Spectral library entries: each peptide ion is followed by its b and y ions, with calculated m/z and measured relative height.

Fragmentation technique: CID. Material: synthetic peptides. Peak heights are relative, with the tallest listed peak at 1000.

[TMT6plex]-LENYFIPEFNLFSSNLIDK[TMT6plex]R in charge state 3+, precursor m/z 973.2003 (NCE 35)
343.254: 70 b1;
437.290: 20 y5^2+;
472.297: 120 b2;
532.377: 390 y2;
537.827: 40 y7^2+;
581.343: 40 y8^2+;
586.340: 140 b3;
647.404: 50 y3;
654.877: 80 y9^2+;
711.419: 80 y10^2+;
749.403: 290 b4;
760.488: 70 y4;
768.441: 80 y11^2+;
841.975: 380 y12^2+;
873.572: 60 y5;
896.472: 630 b5;
906.496: 60 y13^2+;
955.023: 890 y14^2+;
987.615: 60 y6;
1009.556: 1000 b6;
1011.565: 260 y15^2+;
1074.647: 140 y7;
1085.099: 220 y16^2+;
1106.608: 20 b7;
1161.679: 210 y8;
1166.631: 120 y17^2+;
1223.652: 190 y18^2+;
1235.651: 140 b8;
1288.173: 70 y19^2+;
1308.747: 190 y9;
1372.241: 120 b19^2+;
1382.719: 210 b9;
1421.831: 40 y10;
1496.762: 40 b10;
1535.874: 40 y11;
1609.846: 20 b11;
1682.943: 20 y12;
1756.915: 10 b12;
1811.985: 10 y13;
1909.038: 100 y14

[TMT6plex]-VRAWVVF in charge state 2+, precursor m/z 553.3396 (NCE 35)
166.086: 30 y1;
265.155: 80 y2;
329.239: 10 b1;
371.732: 160 b4^2+;
421.266: 540 b5^2+;
470.800: 1000 b6^2+;
485.340: 30 b2;
742.456: 60 b4;
777.441: 20 y6;
841.525: 310 b5;
940.593: 110 b6

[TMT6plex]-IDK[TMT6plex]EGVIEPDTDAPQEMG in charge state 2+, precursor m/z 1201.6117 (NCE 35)
343.254: 10 b1;
458.281: 162 b2;
464.181: 10 y4;
561.234: 273 y5;
632.271: 192 y6;
720.429: 51 b9^2+;
747.298: 40 y7;
777.943: 354 b10^2+;
815.539: 51 b3;
828.466: 40 b11^2+;
848.345: 131 y8;
885.980: 596 b12^2+;
921.498: 444 b13^2+;
944.582: 232 b4;
963.372: 40 y9;
970.025: 121 b14^2+;
972.975: 30 y16^2+;
1001.603: 141 b5;
1030.488: 71 y17^2+;
1034.054: 111 b15^2+;
1060.425: 475 y10;
1098.575: 879 b16^2+;
1100.672: 515 b6;
1164.096: 788 b17^2+;
1189.468: 20 y11;
1213.756: 263 b7;
1302.552: 51 y12;
1342.798: 1000 b8;
1401.620: 20 y13;
1458.642: 30 y14;
1554.878: 323 b10;
1655.926: 20 b11;
1770.953: 323 b12;
1841.990: 434 b13;
1944.942: 81 y16

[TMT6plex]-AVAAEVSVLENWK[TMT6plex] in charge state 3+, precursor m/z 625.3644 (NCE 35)
338.703: 18 y3^2+;
376.276: 1000 y1;
400.276: 18 b2;
403.224: 18 y4^2+;
459.766: 109 y5^2+;
471.313: 255 b3;
509.300: 36 y6^2+;
542.350: 36 b4;
552.816: 55 y7^2+;
562.355: 436 y2;
602.350: 55 y8^2+;
666.872: 36 y9^2+;
671.393: 182 b5;
676.398: 327 y3;
737.909: 18 y11^2+;
770.461: 291 b6;
787.443: 36 y12^2+;
805.441: 291 y4;
857.493: 109 b7;
918.525: 109 y5;
956.561: 200 b8;
1069.646: 55 b9;
1198.688: 18 b10

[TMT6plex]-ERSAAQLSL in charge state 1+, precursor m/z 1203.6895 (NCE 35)
359.213: 30 b1;
515.314: 120 b2;
602.346: 40 b3;
673.383: 50 b4;
744.420: 160 b5;
845.484: 1000 y8;
872.479: 180 b6;
985.563: 200 b7;
1072.595: 350 b8

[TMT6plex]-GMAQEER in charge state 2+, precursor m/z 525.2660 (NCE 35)
175.119: 200 y1;
281.135: 10 y4^2+;
287.192: 90 b1;
304.162: 830 y2;
316.654: 10 y5^2+;
382.174: 20 y6^2+;
418.232: 110 b2;
433.204: 40 y3;
489.269: 210 b3;
561.263: 50 y4;
617.328: 210 b4;
632.300: 70 y5;
746.370: 1000 b5;
763.340: 50 y6;
875.413: 370 b6

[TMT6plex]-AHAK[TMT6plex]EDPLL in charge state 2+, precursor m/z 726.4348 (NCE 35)
301.207: 10 b1;
433.784: 20 b4^2+;
438.266: 10 b2;
498.306: 40 b5^2+;
555.819: 1000 b6^2+;
576.335: 10 y8^2+;
604.345: 10 b7^2+;
660.887: 70 b8^2+;
1014.603: 10 y7;
1110.631: 30 b6;
1151.662: 10 y8

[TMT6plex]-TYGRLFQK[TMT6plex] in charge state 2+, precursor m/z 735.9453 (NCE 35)
331.218: 242 b1;
354.206: 15 b4^2+;
376.276: 1000 y1;
410.748: 45 b5^2+;
460.798: 45 y5^2+;
484.282: 45 b6^2+;
489.308: 136 y6^2+;
494.281: 136 b2;
504.334: 333 y2;
548.311: 394 b7^2+;
551.303: 91 b3;
570.840: 273 y7^2+;
651.403: 591 y3;
707.404: 849 b4;
764.487: 606 y4;
820.488: 136 b5;
920.588: 45 y5;
967.556: 258 b6;
977.609: 197 y6;
1095.615: 576 b7;
1140.673: 394 y7

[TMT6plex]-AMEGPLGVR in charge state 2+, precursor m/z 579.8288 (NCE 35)
175.119: 100 y1;
274.187: 20 y2;
301.207: 210 b1;
331.209: 40 y3;
432.248: 200 b2;
444.293: 10 y4;
541.346: 80 y5;
561.290: 850 b3;
598.367: 1000 y6;
618.312: 330 b4;
715.365: 30 b5;
727.410: 160 y7;
828.449: 310 b6;
858.450: 310 y8;
885.470: 440 b7;
984.539: 270 b8

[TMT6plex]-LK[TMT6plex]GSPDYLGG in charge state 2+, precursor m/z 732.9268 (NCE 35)
343.254: 10 b1;
409.208: 20 y4;
528.826: 1000 b6^2+;
610.358: 560 b7^2+;
621.288: 20 y6;
666.900: 540 b8^2+;
695.411: 130 b9^2+;
700.512: 40 b2;
844.566: 40 b4;
1056.645: 20 b6;
1122.599: 20 y9;
1219.709: 20 b7

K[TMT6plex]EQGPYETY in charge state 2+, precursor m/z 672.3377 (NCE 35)
283.129: 100 y2;
412.171: 20 y3;
466.756: 30 b6^2+;
487.308: 210 b2;
531.277: 210 b7^2+;
575.235: 10 y4;
581.801: 1000 b8^2+;
615.366: 210 b3;
729.309: 120 y6;
857.368: 110 y7;
932.504: 140 b6;
1061.547: 240 b7

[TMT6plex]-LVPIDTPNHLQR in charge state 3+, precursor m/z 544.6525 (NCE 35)
175.119: 50 y1;
277.164: 30 y4^2+;
303.178: 40 y2;
334.185: 70 y5^2+;
343.254: 50 b1;
382.712: 220 y6^2+;
416.262: 110 y3;
433.236: 1000 y7^2+;
442.323: 170 b2;
490.749: 50 y8^2+;
539.375: 60 b3;
553.320: 40 y4;
595.817: 30 y10^2+;
608.848: 50 b9^2+;
645.352: 30 y11^2+;
652.460: 70 b4;
665.390: 50 b10^2+;
667.363: 70 y5;
729.419: 120 b11^2+;
764.416: 130 y6;
767.486: 580 b5;
865.464: 20 y7;
868.534: 90 b6;
980.491: 30 y8

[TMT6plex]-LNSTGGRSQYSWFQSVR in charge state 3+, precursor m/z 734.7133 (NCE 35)
274.187: 45 y2;
343.254: 205 b1;
361.219: 114 y3;
455.233: 23 y7^2+;
457.297: 182 b2;
458.264: 341 b7^2+;
489.278: 205 y4;
501.780: 91 b8^2+;
536.764: 23 y8^2+;
544.329: 136 b3;
565.809: 205 b9^2+;
600.793: 45 y9^2+;
636.346: 432 y5;
644.309: 114 y10^2+;
645.377: 295 b4;
647.341: 295 b10^2+;
690.857: 636 b11^2+;
702.398: 636 b5;
722.360: 250 y11^2+;
750.871: 45 y12^2+;
759.420: 182 b6;
779.381: 227 y13^2+;
783.897: 773 b12^2+;
822.426: 341 y6;
829.905: 205 y14^2+;
857.431: 705 b13^2+;
873.421: 364 y15^2+;
909.458: 591 y7;
915.521: 91 b7;
921.460: 932 b14^2+;
930.443: 1000 y16^2+;
964.976: 659 b15^2+;
1002.553: 91 b8;
1014.510: 591 b16^2+;
1072.521: 318 y8;
1200.580: 91 y9;
1287.612: 205 y10

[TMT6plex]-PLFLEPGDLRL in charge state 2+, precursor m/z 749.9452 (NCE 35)
288.203: 180 y2;
400.219: 10 y7^2+;
401.287: 620 y3;
440.307: 60 b2;
586.837: 10 y10^2+;
587.375: 110 b3;
670.388: 400 y6;
684.398: 150 b10^2+;
700.460: 120 b4;
799.431: 30 y7;
829.502: 550 b5;
912.515: 80 y8;
983.576: 10 b7;
1059.583: 80 y9;
1098.603: 1000 b8;
1172.667: 20 y10;
1211.687: 10 b9